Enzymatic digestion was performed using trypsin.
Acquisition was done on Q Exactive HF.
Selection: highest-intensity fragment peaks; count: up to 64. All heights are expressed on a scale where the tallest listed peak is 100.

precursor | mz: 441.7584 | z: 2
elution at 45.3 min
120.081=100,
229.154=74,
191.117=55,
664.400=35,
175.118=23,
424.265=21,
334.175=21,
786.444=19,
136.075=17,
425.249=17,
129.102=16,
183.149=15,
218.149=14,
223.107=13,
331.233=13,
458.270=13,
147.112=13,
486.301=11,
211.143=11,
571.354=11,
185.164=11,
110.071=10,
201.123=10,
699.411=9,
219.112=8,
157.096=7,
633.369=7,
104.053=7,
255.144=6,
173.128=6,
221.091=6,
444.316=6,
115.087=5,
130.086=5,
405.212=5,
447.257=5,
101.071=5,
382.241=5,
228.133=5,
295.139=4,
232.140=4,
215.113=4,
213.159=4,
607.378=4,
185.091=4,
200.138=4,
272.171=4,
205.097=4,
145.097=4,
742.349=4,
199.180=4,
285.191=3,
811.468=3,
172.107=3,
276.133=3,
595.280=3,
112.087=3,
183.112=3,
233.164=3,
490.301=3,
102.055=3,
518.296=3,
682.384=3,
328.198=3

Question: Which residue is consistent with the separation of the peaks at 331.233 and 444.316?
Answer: Here the gap is 113.083, a match for leucine or isoleucine (L/I) with its residue mass of 113.084.

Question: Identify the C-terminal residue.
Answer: Lysine (K)

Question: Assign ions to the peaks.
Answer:
147.112  y1
218.149  y2
331.233  y3
444.316  y4
607.378  y5
664.400  y6
811.468  y7
219.112  b2
276.133  b3
129.102  y1-H2O
130.086  y1-NH3
200.138  y2-H2O
201.123  y2-NH3
191.117  a2
334.175  internal GYI
447.257  internal GYIL
120.081  Imm-F
136.075  Imm-Y

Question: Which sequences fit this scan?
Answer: AFGYILAK
Posterior probability: 0.99

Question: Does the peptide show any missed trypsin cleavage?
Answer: Count: 0.

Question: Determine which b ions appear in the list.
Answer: b2 and b3.

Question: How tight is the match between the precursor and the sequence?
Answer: The m/z should be 441.7578 in theory, so the error is +1.3 ppm.

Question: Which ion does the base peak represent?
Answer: m/z 120.081 = Imm-F; the immonium ion of phenylalanine.